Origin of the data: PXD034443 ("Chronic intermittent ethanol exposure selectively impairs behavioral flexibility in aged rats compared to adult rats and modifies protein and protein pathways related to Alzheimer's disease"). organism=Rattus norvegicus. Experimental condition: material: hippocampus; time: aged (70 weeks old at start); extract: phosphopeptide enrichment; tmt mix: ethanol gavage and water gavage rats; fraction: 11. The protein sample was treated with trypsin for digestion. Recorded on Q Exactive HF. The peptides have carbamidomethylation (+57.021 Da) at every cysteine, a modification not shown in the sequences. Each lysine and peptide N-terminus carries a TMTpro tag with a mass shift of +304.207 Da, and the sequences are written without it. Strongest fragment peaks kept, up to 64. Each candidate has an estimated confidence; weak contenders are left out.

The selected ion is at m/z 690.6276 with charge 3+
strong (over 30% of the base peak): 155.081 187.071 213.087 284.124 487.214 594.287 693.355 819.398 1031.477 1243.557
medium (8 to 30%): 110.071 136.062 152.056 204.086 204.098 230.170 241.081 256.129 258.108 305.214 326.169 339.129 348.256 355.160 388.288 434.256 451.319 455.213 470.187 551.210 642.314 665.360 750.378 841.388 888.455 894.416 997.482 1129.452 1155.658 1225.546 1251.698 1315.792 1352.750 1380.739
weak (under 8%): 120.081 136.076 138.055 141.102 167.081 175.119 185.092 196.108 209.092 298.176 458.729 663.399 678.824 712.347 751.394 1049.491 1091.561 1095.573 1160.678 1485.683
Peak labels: 204.098 y2 +AN | 487.214 y5 +PGE | 434.256 b1 +E | 594.287 b2 +C | 693.355 b3 +V | 750.378 b4 +G | 1129.452 b7 +S[Phospho]PD | 187.071 y2-NH3 | 470.187 y5-NH3 | 819.398 b5-H3PO4 | 1031.477 b7-H3PO4 | 1243.557 b9-H3PO4 | 1485.683 b11-H3PO4 | 665.360 a3 | 155.081 internal PG | 185.092 internal PD-CO | 213.087 internal PD | 258.108 internal GEA | 284.124 internal EPG | 326.169 internal PDL | 355.160 internal PGEA | 455.213 internal PDLE | 305.214 intact tag
Assignment: ECVGS[Phospho]PDPDLEPGEAN
ID confidence: firm
Also possible: none in contention
Modified residues: phosphorylation on S5; Theoretical neutral mass: 2068.8621 Da; Error: -0.6 ppm; Bonds covered: 7 of 15; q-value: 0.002